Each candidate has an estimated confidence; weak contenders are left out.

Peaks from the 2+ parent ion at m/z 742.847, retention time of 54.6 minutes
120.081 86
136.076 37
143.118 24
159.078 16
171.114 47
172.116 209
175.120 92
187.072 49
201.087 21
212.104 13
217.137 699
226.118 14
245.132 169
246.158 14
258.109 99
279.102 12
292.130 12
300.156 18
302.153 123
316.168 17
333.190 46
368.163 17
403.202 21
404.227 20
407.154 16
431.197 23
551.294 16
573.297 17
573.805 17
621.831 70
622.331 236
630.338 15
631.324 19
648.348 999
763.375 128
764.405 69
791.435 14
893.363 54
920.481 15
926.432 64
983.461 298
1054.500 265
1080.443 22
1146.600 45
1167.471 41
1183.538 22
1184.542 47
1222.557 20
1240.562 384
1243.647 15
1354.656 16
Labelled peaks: y1 +R at 175.12; y2 +A at 246.16; y3 +S at 333.19; y4 +A at 404.23; y5 +F at 551.29; y6 +P at 648.35; y7 +D at 763.38; y8 +Y at 926.43; y9 +G at 983.46; y10 +A at 1054.50; y11 +E at 1183.54; y12 +G at 1240.56; b2 +MI at 245.13; b3 +G at 302.15; b4 +E at 431.20; y3-NH3 at 316.17; y6-H2O at 630.34; y6-NH3 at 631.32; y12-H2O at 1222.56; a2 at 217.14; a4 at 403.20; IG-CO internal at 143.12; AS internal at 159.08; IG internal at 171.11; GE internal at 187.07; EA internal at 201.09; GEA internal at 258.11; AGY internal at 292.13; IGE internal at 300.16; Imm-F at 120.08; Imm-Y at 136.08
Putative peptide: MIGEAGYDPFASAR
Probability: 99%
Mods: none | Formula: C65H97N17O21S | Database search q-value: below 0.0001 | Protein: Hypothetical peptidase (BruAb1_1746, Q57BC0) | Protein positions: 210-223 | Protein's organism: Brucella abortus | Order not shown by the fragments: M1-I2

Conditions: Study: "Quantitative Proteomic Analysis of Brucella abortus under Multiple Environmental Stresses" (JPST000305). The biological source of the sample is Brucella abortus. Experimental condition: strain: 104-M; material: cells. The protein sample was treated with trypsin for digestion. These spectra were measured on Q Exactive.